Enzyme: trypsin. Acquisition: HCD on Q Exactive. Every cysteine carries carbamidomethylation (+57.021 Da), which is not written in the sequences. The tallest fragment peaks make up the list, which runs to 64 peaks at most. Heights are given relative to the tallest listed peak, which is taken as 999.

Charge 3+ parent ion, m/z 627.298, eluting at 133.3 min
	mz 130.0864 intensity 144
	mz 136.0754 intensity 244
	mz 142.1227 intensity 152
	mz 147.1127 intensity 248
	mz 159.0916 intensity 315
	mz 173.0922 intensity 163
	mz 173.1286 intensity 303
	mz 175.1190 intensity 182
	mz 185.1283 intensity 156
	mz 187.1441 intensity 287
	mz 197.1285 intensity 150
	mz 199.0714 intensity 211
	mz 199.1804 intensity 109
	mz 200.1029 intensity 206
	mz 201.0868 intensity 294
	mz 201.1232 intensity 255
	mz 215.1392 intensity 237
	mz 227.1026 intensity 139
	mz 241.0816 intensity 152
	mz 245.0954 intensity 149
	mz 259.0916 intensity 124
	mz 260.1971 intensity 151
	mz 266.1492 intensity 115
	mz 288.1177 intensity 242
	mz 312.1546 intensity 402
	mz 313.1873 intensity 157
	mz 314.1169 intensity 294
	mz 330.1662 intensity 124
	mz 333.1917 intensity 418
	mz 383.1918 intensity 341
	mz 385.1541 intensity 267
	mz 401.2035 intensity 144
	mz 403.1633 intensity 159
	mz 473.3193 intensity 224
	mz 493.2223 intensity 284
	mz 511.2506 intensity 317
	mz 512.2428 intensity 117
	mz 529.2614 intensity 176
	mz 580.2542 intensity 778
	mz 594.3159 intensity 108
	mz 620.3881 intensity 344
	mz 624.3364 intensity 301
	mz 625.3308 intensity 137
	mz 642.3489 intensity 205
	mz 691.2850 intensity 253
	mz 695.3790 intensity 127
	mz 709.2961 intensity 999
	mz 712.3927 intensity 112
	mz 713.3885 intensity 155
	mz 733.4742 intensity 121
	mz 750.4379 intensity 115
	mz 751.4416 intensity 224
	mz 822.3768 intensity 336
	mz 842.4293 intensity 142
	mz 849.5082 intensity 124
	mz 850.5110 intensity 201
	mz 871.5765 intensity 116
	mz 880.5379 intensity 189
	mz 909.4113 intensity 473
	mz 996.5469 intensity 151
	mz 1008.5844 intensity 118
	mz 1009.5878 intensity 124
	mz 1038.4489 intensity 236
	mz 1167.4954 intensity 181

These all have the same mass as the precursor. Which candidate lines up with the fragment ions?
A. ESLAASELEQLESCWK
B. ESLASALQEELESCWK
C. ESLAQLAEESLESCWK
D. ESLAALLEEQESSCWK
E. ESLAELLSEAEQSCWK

C
How many b and y ions does each candidate match? 8 for A, 8 for B, 15 for C, 6 for D and 6 for E.

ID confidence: 0.99
Peaks accounted for:
ion	m/z
y1-NH3	130.0864
y1	147.1127
immonium W	159.0916
int(AE-CO)	173.0922
int(SL-CO)	173.1286
int(LA)	185.1283
b2-H2O	199.0714
int(AQ)	200.1029
int(AE)	201.0868
int(SL)	201.1232
int(EE-H2O)	241.0816
int(EE)	259.0916
b3-H2O	312.1546
int(LAQ)	313.1873
b3	330.1662
y2	333.1917
b4-H2O	383.1918
b4	401.2035
y3	493.2223
b5-H2O	511.2506
b5	529.2614
y4	580.2542
b6-H2O	624.3364
b6	642.3489
y5-H2O	691.2850
b7-H2O	695.3790
y5	709.2961
b7	713.3885
y6	822.3768
b8	842.4293
y7	909.4113
y8	1038.4489
y9	1167.4954